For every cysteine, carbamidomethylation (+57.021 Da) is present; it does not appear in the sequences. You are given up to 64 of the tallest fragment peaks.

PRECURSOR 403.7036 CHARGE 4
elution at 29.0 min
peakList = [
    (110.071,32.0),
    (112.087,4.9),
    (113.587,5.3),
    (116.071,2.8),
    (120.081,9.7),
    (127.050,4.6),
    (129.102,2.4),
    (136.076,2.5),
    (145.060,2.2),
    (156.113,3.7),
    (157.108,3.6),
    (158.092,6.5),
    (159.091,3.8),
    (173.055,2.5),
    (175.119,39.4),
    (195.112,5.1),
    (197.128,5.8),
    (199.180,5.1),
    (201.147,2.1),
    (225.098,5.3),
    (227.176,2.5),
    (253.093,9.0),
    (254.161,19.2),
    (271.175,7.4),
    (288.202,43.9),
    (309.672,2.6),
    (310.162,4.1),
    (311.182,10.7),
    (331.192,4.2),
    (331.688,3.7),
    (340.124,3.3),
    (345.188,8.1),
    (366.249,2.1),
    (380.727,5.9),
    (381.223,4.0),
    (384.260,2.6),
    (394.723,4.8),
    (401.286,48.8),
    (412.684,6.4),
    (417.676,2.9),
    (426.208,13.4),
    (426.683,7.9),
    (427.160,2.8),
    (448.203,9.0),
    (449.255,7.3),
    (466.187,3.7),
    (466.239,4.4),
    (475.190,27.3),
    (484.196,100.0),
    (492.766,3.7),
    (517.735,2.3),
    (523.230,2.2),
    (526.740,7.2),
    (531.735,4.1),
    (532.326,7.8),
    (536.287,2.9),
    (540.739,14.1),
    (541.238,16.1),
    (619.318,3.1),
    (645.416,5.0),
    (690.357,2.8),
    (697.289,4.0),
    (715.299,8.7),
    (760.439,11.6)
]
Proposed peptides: {"RPGDDSSHDLMLLR": 0.99}
Molecular formula: C66H110N22O23S; Calculated monoisotopic mass: 1610.7835 Da; Cleavages seen: 12 of 13; Organism: Homo sapiens; Order not shown by the fragments: R1-P2
Labelled peaks: {"110.071": "H immonium", "112.087": "R-NH3 immonium", "145.060": "GD-CO internal", "157.108": "y1-H2O", "158.092": "y1-NH3", "173.055": "GD internal", "175.119": "y1", "199.180": "LL-CO internal", "201.147": "y3²⁺", "225.098": "SH internal", "227.176": "LL internal", "253.093": "HD internal", "254.161": "b2", "271.175": "y2-NH3", "288.202": "y2", "311.182": "b3", "340.124": "SHD internal", "384.260": "y3-NH3", "401.286": "y3", "417.676": "b8-H2O²⁺", "426.208": "b4", "426.683": "b8²⁺", "427.160": "DSSH internal", "449.255": "y7²⁺", "475.190": "b9-H2O²⁺", "484.196": "b9²⁺", "492.766": "y8²⁺", "523.230": "b5-H2O", "531.735": "b10-H2O²⁺", "532.326": "y4", "536.287": "y9²⁺", "540.739": "b10²⁺", "541.238": "b5", "645.416": "y5", "697.289": "b7-H2O", "715.299": "b7", "760.439": "y6"}

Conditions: The biological material was derived from Homo sapiens. Recorded for this sample: material: urine; clinical group: healthy; extract: protein fraction (ultrafiltration retentate, digested); fraction: fraction 7-9; method: LC-MS/MS, Q Exactive. Fragmented by HCD.